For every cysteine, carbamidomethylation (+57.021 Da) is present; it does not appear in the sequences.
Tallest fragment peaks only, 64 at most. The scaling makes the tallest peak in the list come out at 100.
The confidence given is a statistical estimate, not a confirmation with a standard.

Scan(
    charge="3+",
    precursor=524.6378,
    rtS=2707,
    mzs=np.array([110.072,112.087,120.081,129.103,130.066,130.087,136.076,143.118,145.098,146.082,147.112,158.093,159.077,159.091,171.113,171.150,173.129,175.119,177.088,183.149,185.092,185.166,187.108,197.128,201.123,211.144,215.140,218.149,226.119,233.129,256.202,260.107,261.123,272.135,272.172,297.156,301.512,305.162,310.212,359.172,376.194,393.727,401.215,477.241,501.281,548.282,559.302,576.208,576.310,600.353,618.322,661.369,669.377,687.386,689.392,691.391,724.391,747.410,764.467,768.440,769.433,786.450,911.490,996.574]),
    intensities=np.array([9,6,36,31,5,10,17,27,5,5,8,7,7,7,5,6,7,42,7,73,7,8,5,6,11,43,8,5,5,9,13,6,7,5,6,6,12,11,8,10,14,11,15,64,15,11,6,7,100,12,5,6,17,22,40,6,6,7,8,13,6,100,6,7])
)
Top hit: KLMGAVSVPLVTSNR
Confidence: almost certain
Close rivals: none
Modifications: none
Chemical formula: C68H122N20O20S
Calculated monoisotopic mass: 1570.8865 Da
Matched intensity: 67%
Backbone bonds with an ion: 9 of 14
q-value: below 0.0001
Taxon: Streptomyces peucetius
Neutral mass: 1570.892 Da
Order not fixed by the main ion series: K1-A5, S13-N14
Matched peaks: 112.087: immonium R-NH3 | 143.118: int(AV-CO) | 158.093: y1-NH3+ | 171.113: int(AV) | 173.129: int(VT-CO) | 175.119: y1+ | 183.149: int(PL-CO) | 187.108: int(VS) | 197.128: int(VP) | 201.123: int(VT) | 211.144: int(PL) | 260.107: int(MGA) | 272.135: y2-NH3+ | 310.212: int(VPL) | 359.172: y3-NH3+ | 376.194: y3+ | 393.727: b8++ | 477.241: y4+ | 501.281: b5+ | 576.310: y5+ | 600.353: b6+ | 669.377: b7-H2O+ | 687.386: b7+ | 689.392: y6+ | 768.440: b8-H2O+ | 769.433: b8-NH3+ | 786.450: b8+ | 996.574: b10+

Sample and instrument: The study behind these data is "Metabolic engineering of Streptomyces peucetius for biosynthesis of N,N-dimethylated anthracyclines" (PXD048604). Species sampled: Streptomyces peucetius subsp. caesius. Protein digestion was performed with trypsin. Run on Q Exactive HF, fragmented with HCD.